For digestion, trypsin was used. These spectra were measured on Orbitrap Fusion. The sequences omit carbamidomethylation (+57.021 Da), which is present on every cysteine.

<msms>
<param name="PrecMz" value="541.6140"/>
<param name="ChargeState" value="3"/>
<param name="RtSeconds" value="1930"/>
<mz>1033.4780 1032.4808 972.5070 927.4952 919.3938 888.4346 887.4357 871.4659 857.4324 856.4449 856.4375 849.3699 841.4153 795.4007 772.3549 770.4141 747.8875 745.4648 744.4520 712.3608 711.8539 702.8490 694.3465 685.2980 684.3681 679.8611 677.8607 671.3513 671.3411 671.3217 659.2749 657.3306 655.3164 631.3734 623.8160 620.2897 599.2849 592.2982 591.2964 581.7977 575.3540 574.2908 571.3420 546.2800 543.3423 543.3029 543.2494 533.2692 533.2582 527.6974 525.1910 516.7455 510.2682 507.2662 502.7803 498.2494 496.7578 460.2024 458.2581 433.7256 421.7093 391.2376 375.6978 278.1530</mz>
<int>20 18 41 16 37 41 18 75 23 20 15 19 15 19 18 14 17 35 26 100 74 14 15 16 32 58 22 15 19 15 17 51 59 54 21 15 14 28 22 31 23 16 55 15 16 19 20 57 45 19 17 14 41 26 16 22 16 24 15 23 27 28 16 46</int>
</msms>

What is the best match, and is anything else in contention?
- TVIM[+15.9949]ATHDYALLMK (95%)

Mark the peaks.
278.1530	y2
391.2376	y3
546.2800	y9(2+)
575.3540	y5
581.7977	y10(2+)
655.3164	y11(2+)
679.8611	y12-64(2+)
702.8490	y12-18(2+)
711.8539	y12(2+)
712.3608	y12(2+)+i

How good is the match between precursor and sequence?
-0.4 ppm, based on a calculated m/z of 541.6142.

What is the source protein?
Cell division transport system ATP-binding protein (SAMN02927916_1665, A0ABY0LKF8, Flavobacterium anhuiense), residues 215 to 228 (not unique: other genes encoding it, 2).

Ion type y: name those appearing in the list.
y2, y3, y5, y9, y10, y11 and y12.